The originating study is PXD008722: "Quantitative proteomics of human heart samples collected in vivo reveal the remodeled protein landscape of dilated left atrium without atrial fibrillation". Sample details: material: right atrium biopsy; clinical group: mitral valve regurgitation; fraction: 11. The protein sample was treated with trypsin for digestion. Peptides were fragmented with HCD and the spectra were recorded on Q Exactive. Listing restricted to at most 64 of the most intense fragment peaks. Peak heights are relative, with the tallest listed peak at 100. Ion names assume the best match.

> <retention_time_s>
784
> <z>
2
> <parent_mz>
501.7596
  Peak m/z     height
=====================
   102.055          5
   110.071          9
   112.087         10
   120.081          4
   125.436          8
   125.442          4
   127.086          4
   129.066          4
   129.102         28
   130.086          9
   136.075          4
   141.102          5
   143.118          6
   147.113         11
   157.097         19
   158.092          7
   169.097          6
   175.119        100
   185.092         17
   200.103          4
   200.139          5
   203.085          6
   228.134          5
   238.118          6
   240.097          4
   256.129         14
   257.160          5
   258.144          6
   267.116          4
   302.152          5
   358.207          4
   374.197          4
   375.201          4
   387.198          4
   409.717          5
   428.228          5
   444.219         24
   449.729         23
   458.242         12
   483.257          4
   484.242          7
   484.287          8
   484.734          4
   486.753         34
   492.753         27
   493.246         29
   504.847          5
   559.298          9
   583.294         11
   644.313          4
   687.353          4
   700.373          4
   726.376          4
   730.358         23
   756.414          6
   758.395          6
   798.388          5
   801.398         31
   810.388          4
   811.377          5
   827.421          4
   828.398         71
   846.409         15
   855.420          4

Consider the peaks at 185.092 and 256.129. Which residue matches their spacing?
Subtraction gives 71.037, which matches the residue mass of alanine (A) (71.037).

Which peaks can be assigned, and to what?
{"175.119": "y1", "387.198": "y3", "444.219": "y4", "374.197": "y6^2+", "409.717": "y7^2+", "458.242": "y8^2+", "185.092": "b2", "256.129": "b3", "559.298": "b5", "828.398": "b8", "158.092": "y1-17", "583.294": "y5-17", "730.358": "y6-17", "801.398": "y7-17", "449.729": "y8-17^2+", "238.118": "b3-18", "810.388": "b8-18", "811.377": "b8-17", "157.097": "a2", "228.134": "a3", "492.753": "prec-18^2+", "493.246": "prec-17^2+", "141.102": "int PA-28", "169.097": "int PA", "112.087": "imm(R-17)", "120.081": "imm(F)"}

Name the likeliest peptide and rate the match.
SPAFRGPDR, 0.99

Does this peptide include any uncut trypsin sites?
n = 1; after R5.

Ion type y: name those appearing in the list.
y1, y3, y4, y6, y7 and y8.

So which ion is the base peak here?
m/z 175.119, ion y1, the last residue (R), charge 1+.